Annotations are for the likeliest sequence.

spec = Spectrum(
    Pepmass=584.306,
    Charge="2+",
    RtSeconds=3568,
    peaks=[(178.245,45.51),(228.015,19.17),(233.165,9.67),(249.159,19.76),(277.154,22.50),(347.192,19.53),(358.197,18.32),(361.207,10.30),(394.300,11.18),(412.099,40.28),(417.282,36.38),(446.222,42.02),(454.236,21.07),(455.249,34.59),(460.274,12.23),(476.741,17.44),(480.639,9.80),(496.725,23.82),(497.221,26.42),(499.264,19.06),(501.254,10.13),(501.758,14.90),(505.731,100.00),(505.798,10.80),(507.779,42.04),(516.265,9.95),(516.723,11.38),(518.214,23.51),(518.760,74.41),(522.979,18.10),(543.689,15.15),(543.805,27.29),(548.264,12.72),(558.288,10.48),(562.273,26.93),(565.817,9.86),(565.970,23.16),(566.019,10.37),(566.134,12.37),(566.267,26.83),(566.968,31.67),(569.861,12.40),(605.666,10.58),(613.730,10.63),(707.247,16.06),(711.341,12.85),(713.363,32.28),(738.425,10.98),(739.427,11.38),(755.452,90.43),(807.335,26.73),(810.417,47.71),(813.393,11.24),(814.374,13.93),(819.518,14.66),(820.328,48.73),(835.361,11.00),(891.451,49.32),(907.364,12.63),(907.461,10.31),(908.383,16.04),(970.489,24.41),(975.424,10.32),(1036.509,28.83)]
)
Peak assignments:
249.159	a2
277.154	b2
358.197	y3
454.236	b8++
455.249	y4
518.760	b9++
713.363	b6
810.417	b7
891.451	y8
907.461	b8
1036.509	b9
Match: YLLDHAPPEI, almost certain, 99%
Mods: none; Theoretical neutral mass: 1166.5972 Da; Intensity explained: 24%; Backbone bonds with an ion: 5 of 9; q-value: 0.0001; Taxon: Homo sapiens

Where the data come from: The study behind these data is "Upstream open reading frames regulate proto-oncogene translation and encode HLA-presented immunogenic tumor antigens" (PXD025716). Origin (species): Homo sapiens. Recorded for this sample: material: CD34-enriched hematopoietic progenitor cells from mobilized blood; clinical group: benign (no hematological malignancy); extract: HLA class I peptides (W6/32 immunoaffinity); method: nano-LC-MS/MS, Orbitrap Fusion Lumos, CID, positive. These are peptides measured without any protease digest. The peptide ions were fragmented by CID.